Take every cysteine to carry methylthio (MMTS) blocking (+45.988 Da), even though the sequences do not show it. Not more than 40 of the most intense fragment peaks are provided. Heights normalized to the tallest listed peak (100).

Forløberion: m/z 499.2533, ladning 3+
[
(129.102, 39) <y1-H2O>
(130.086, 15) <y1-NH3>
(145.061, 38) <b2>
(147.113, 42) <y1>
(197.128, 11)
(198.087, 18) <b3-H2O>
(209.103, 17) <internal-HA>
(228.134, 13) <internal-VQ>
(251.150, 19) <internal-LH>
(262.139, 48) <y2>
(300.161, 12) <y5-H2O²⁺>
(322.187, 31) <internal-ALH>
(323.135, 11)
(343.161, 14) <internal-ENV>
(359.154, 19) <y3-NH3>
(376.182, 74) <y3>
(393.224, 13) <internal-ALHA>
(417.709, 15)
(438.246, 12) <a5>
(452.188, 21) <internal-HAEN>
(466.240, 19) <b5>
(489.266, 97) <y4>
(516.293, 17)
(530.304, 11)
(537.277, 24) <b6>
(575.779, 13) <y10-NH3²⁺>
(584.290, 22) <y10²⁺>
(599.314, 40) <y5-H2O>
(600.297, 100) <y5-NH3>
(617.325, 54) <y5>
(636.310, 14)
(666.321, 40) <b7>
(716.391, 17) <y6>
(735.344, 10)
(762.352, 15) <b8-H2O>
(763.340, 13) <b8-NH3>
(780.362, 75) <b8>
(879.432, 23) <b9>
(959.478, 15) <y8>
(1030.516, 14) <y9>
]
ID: GSALHAENVQLNDK
Assignment confidence: 0.99
Calculated mass: 1494.7427 Da; Matched intensity: 92%; Backbone bonds with an ion: 11 of 13; Protein: C2 domain-containing protein (AXG93_879s1070, A0A176WS12); Taxon: Marchantia polymorpha; Residues whose order the peaks leave open: G1-S2, A3-L4

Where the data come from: The sample analysed here came from Marchantia polymorpha. The digest was prepared with trypsin. Run on Orbitrap Exploris 480, fragmented with HCD.